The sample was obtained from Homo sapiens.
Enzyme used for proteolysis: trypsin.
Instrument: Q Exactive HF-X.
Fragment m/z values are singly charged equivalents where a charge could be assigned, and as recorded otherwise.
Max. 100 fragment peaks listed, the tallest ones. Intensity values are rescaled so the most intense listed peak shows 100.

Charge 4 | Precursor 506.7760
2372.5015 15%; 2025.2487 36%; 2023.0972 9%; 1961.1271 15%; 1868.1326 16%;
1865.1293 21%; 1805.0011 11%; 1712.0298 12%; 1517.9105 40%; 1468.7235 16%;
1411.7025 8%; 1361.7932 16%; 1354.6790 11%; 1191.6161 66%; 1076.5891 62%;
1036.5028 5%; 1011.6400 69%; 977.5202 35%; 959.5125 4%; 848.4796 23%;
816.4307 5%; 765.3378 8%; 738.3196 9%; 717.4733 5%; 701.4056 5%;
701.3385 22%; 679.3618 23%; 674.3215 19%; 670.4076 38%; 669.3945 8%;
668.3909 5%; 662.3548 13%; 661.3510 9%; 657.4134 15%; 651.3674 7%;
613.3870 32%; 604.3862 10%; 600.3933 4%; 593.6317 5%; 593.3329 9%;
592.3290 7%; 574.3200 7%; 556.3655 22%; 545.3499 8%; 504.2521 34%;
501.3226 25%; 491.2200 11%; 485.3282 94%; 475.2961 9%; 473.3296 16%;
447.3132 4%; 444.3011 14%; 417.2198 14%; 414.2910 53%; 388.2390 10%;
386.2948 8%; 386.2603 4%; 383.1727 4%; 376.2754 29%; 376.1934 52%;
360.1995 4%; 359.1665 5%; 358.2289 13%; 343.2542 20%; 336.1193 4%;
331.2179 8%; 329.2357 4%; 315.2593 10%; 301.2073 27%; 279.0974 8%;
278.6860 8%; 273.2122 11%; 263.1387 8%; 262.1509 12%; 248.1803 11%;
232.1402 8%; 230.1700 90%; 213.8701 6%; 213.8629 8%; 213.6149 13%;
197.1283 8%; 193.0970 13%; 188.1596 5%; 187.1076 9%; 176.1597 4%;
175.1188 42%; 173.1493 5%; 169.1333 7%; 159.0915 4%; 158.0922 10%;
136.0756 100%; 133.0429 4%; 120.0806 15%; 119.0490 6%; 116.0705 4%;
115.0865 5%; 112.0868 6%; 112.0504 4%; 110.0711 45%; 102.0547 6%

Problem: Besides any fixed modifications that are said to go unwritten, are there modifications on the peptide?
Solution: Modified: yes (a TMT 6/10/11-plex tag on the N-terminus, a TMT 6/10/11-plex tag on K11 and deamidation on N12).

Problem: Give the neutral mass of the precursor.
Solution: The value is 2023.075 Da, the product of (m/z − 1.00728) and 4.

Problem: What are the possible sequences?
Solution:
1. [+229.1629]-ALAAGGYDVEK[+229.1629]N[+0.9840]NSR - 0.99

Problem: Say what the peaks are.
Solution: imm E at 102.0547 | imm R-17 at 112.0868 | imm Y at 136.0756 | y1-17 at 158.0922 | y1 at 175.1188 | tag ion at 230.1700 | y2 at 262.1509 | a1 at 273.2122 | YD internal at 279.0974 | b1 at 301.2073 | GYD internal at 336.1193 | y3-17 at 359.1665 | y3 at 376.1934 | a2 at 386.2948 | b2 at 414.2910 | b3 at 485.3282 | y4 at 491.2200 | b4 at 556.3655 | b5 at 613.3870 | b6 at 670.4076 | DVEK[+229.1629] internal at 701.4056 | b12-17^2+ at 816.4307 | y5 at 848.4796 | y6-18 at 959.5125 | y6 at 977.5202 | y7 at 1076.5891 | y8 at 1191.6161 | y9 at 1354.6790 | y10 at 1411.7025 | y11 at 1468.7235

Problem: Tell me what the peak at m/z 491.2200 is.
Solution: You are looking at y4 at m/z 491.2200, which corresponds to the last 4 residues (NNSR), charge 1+.

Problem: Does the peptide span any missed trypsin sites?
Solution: The missed-cleavage count is 1, with no cut after K11.

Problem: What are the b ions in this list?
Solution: b1, b2, b3, b4, b5 and b6.

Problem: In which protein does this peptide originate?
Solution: Histone H1.5 (H1-5, P16401), residues 68 to 82.